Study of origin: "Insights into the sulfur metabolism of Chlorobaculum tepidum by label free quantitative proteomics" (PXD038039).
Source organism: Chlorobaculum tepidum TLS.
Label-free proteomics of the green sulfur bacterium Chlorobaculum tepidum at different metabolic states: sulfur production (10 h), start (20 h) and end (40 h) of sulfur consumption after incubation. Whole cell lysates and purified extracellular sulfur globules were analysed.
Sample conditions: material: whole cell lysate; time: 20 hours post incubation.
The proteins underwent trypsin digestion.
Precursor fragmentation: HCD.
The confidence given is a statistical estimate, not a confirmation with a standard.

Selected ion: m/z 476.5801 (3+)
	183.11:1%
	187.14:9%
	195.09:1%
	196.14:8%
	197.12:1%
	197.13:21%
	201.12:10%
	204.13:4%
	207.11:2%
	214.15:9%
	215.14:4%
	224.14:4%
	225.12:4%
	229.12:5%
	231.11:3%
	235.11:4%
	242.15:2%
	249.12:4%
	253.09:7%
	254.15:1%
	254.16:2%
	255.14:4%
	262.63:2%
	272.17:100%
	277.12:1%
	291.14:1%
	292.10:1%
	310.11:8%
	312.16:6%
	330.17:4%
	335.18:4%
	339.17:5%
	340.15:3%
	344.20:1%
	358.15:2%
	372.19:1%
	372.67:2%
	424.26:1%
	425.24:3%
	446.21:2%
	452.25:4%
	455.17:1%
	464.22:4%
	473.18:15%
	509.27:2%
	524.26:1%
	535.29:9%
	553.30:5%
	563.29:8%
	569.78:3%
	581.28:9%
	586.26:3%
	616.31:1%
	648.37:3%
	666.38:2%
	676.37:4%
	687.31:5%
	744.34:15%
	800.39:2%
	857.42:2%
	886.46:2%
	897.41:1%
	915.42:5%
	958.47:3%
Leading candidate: QIDLTIYGHDPR
Probability: 0.99
Elemental formula: C63H98N18O20; Theoretical neutral mass: 1426.7205 Da; Precursor error: -1.4 ppm; Intensity explained: 75%; Bond coverage: 7 of 11; Organism: Chlorobaculum tepidum; Precursor neutral mass: 1426.718 Da; Order not shown by the fragments: Q1-I2, D3-L4, H9-D10, P11-R12
Peak labels: internal LT-CO at 187.14 | internal GH at 195.09 | internal LT-H2O at 197.13 | internal ID-CO at 201.12 | a(2) at 214.15 | internal LT at 215.14 | b(2)-H2O at 224.14 | b(2)-NH3 at 225.12 | internal ID at 229.12 | b(2) at 242.15 | internal HD at 253.09 | y(2)-H2O at 254.16 | y(2)-NH3 at 255.14 | y(4)++ at 262.63 | y(2) at 272.17 | y(5)++ at 291.14 | internal GHD at 310.11 | internal DLT-H2O at 312.16 | internal DLT at 330.17 | b(3)-H2O at 339.17 | b(3)-NH3 at 340.15 | internal YGH at 358.15 | y(6)++ at 372.67 | b(4)-H2O at 452.25 | internal YGHD at 473.18 | y(4) at 524.26 | b(5)-H2O at 553.30 | b(10)-H2O++ at 569.78 | y(5) at 581.28 | b(6)-H2O at 666.38 | y(6) at 744.34 | y(7) at 857.42 | b(8)-H2O at 886.46 | y(8) at 958.47
Probable co-eluting peptide: EFIVEMGK/2 at m/z 476.75, with y(2) at 204.13 | b(2) at 277.12 | y(3) at 335.18 | y(4) at 464.22 | y(5) at 563.29 | y(6) at 676.37